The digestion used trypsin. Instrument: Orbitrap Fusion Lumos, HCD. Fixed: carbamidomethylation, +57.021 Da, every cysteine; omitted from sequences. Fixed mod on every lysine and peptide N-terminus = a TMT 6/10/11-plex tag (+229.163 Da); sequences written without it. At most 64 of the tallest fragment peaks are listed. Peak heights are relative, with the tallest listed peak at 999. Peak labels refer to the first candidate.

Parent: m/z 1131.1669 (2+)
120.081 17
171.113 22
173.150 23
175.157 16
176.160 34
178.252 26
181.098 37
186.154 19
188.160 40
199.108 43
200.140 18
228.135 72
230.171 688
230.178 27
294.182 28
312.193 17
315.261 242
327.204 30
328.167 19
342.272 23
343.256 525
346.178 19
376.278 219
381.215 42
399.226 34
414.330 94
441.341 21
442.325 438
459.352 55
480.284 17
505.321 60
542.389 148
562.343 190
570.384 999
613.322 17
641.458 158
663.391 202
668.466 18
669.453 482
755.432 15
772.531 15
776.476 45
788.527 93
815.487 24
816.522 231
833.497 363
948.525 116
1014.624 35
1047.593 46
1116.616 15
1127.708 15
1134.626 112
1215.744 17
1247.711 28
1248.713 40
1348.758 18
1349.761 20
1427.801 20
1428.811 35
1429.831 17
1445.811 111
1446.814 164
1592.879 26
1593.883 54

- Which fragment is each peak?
  120.081 → imm. F
171.113 → GL internal
181.098 → PT-H2O internal
199.108 → PT internal
200.140 → VQ-CO internal
228.135 → VQ internal
230.171 → tag ion
294.182 → PTI-H2O internal
312.193 → PTI internal
315.261 → a1
327.204 → VQV internal
328.167 → FPT-H2O internal
343.256 → b1
346.178 → FPT internal
376.278 → y1
399.226 → PTIS internal
414.330 → a2
442.325 → b2
505.321 → y2
542.389 → a3
562.343 → y3
570.384 → b3
613.322 → PTISVD internal
641.458 → a4
663.391 → y4
669.453 → b4
776.476 → y5
788.527 → a5
815.487 → y6-H2O
816.522 → b5
833.497 → y6
948.525 → y7
1014.624 → b7
1047.593 → y8
1116.616 → y9-H2O
1127.708 → b8
1134.626 → y9
1247.711 → y10
1248.713 → y10 isotope
1348.758 → y11
1349.761 → y11 isotope
1427.801 → y12-H2O
1445.811 → y12
1446.814 → y12 isotope
1592.879 → y13

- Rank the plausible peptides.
  LVQVFPTISVDGLTGEK (0.99)

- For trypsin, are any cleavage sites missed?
  No missed cleavages.

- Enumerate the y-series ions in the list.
  y1, y2, y3, y4, y5, y6, y7, y8, y9, y10, y11, y12 and y13.

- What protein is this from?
  Extracellular ligand-binding receptor (Dhaf_4926, B8G0I4), residues 353 to 369.